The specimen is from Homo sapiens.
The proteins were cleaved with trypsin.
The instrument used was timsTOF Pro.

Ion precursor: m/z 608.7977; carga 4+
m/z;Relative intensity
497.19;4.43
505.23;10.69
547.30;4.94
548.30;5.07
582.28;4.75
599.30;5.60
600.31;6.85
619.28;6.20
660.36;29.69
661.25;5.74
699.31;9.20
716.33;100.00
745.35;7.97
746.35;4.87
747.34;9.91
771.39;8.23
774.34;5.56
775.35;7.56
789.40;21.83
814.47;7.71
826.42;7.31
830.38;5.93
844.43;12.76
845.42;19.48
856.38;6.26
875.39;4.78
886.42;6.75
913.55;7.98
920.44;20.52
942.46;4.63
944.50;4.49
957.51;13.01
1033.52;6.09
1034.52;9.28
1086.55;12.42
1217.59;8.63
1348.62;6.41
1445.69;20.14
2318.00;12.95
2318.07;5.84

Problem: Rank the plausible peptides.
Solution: IC[Propionamide]ANHYITPMMELKPNAGSDR
ID confidence: secure, 99%

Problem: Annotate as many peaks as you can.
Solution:
- internal C[Propionamide]ANH, 497.19
- y5, 505.23
- y11-H2O^2, 600.31
- y6, 619.28
- y7-NH3, 699.31
- y7, 716.33
- y8-H2O, 826.42
- y8, 844.43
- b7, 886.42
- y9, 957.51
- y10, 1086.55
- y11, 1217.59
- y12, 1348.62
- y13, 1445.69

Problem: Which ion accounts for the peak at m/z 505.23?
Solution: m/z 505.23: y5, the last 5 residues (AGSDR), charge 1+.

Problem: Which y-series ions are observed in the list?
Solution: y5, y6, y7, y8, y9, y10, y11, y12 and y13.

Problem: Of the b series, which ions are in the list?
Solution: b7.